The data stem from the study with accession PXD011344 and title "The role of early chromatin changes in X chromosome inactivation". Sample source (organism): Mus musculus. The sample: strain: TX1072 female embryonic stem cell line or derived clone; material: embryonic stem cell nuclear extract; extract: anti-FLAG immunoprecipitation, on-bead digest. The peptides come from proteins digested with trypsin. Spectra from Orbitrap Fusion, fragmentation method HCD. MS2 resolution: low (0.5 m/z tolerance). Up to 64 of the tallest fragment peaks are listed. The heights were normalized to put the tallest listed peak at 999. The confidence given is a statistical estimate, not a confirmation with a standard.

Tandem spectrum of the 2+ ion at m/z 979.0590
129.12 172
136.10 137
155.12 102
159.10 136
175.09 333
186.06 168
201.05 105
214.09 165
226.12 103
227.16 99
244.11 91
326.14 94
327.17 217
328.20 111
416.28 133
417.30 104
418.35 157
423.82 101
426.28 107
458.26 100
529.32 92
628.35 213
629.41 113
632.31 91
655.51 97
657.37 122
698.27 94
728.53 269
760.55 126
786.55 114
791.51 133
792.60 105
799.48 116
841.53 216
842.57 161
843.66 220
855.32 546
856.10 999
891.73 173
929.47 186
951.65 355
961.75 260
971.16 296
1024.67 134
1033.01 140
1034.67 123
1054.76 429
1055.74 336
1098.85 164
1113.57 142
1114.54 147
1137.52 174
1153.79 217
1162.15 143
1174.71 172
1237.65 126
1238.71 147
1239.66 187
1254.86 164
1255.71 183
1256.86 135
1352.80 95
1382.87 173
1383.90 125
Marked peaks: y1 at 175.09 | y3 at 416.28 | y4 at 529.32 | y5 at 657.37 | y6 at 728.53 | y7 at 841.53 | y9 at 1054.76 | y10 at 1153.79 | y11 at 1254.86 | y12 at 1382.87 | y15²⁺ at 843.66 | b2 at 159.10 | a3 at 244.11 | a5 at 418.35 | y9 isotope at 1055.74 | y12 isotope at 1383.90
Likeliest peptide: TGLSSEQTVNVLAQILKR
Probability: 99%
Modified residues: none | Monoisotopic mass: 1956.1004 Da | Bond coverage: 12 of 17 | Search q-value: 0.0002 | From protein: General transcription factor IIF subunit 1 (Gtf2f1, Q3THK3) | Precursor neutral mass: 1956.103 Da | Order taken from the database: T1-G2, S4-E6, N10-V11, L16-K17